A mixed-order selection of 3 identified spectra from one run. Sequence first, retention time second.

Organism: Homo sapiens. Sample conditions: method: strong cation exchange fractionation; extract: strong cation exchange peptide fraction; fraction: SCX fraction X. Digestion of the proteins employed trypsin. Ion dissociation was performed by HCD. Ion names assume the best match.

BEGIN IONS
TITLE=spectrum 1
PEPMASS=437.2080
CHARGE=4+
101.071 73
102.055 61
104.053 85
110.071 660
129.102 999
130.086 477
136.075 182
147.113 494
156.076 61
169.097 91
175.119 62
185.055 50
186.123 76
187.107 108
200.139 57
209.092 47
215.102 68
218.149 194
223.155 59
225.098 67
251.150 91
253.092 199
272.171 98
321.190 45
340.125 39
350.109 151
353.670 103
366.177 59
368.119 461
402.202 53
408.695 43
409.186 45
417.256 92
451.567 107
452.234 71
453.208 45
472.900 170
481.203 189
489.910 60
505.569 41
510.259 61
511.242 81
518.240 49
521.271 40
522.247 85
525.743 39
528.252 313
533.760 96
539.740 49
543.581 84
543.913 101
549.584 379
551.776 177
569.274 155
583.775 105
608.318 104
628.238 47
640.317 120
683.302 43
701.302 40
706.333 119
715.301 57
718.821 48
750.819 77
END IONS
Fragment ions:
129.102 → y1-H2O
110.071 → imm(H)
147.113 → y1
130.086 → y1-NH3
368.119 → internal DDH
549.584 → y14 3+
253.092 → internal DH
218.149 → y2
481.203 → internal DDHL
136.075 → imm(Y)
551.776 → y10-CH4SO 2+
472.900 → y12 3+
569.274 → y5
640.317 → y11 2+
706.333 → y6
187.107 → a2
583.775 → y10 2+
608.318 → y11-CH4SO 2+
353.670 → y6 2+
251.150 → internal HL
104.053 → imm(M)
511.242 → y13 3+
186.123 → internal GK
101.071 → imm(Q)
215.102 → b2
225.098 → internal DH-CO
510.259 → y9 2+
223.155 → internal HL-CO
366.177 → internal DHL
200.139 → y2-H2O
409.186 → y7-NH3 2+
683.302 → b12 2+
Best hit: VDDHLM(ox)GKQHMGYAK
Estimated confidence: 0.99
Next best: none found
Eluted at 20.7 min

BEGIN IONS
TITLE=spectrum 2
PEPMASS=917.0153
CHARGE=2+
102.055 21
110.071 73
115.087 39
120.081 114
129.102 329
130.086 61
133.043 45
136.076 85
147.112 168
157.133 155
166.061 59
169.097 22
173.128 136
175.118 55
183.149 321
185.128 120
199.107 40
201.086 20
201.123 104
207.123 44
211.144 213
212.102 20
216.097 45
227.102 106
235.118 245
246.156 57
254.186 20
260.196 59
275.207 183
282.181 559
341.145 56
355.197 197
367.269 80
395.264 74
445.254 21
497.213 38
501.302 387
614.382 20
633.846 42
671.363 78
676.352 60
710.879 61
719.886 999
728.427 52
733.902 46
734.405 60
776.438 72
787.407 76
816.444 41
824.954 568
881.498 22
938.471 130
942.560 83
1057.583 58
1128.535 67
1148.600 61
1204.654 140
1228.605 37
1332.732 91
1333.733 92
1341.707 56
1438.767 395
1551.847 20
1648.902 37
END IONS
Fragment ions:
719.886 → y12 2+
824.954 → y14 2+
282.181 → b3
1438.767 → y12
501.302 → y4
129.102 → y1-H2O
183.149 → internal LP-CO
235.118 → internal PH
211.144 → internal LP
355.197 → internal PEK
275.207 → y2
147.112 → y1
157.133 → a2
1204.654 → y10
185.128 → b2
120.081 → imm(F)
227.102 → internal PE
1333.733 → b12 isotope
1332.732 → b12
942.560 → y8
367.269 → a4
671.363 → y11 2+
395.264 → b4
110.071 → imm(H)
776.438 → b7
710.879 → y12-H2O 2+
130.086 → y1-NH3
1057.583 → y9
1341.707 → y11
728.427 → y6
207.123 → internal PH-CO
816.444 → y14-NH3 2+
199.107 → internal PE-CO
497.213 → internal PHFD
1648.902 → y14
881.498 → y15 2+
102.055 → imm(E)
445.254 → internal PLPH
614.382 → y5
254.186 → a3
1551.847 → y13
Best hit: ALPLPHFDTINLPEKK
Estimated confidence: 0.99
Next best: none found
Eluted at 103.1 min

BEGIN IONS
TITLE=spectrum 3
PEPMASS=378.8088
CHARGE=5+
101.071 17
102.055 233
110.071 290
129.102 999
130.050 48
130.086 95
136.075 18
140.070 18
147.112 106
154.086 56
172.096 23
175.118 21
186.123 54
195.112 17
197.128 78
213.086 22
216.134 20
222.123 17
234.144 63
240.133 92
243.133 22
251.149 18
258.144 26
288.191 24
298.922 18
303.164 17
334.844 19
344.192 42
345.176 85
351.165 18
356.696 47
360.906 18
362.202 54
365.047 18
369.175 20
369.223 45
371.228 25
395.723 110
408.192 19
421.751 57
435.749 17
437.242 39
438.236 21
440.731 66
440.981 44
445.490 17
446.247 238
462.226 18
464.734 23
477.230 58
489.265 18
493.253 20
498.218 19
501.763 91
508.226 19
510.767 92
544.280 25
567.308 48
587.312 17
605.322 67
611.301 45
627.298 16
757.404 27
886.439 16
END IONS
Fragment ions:
129.102 → y1-H2O
446.247 → y8 2+
102.055 → imm(E)
395.723 → y7 2+
147.112 → y1
130.086 → y1-NH3
510.767 → y9 2+
501.763 → y9-H2O 2+
345.176 → y3-NH3
605.322 → y5
234.144 → y2
477.230 → y4
362.202 → y3
567.308 → y10 2+
344.192 → y3-H2O
437.242 → y8-H2O 2+
757.404 → b6
371.228 → b3
216.134 → y2-H2O
303.164 → y5 2+
587.312 → y5-H2O
435.749 → b7 2+
101.071 → imm(Q)
Best hit: LKEKEELETGKKDQSK
Estimated confidence: 0.99
Next best: none found
Eluted at 18.9 min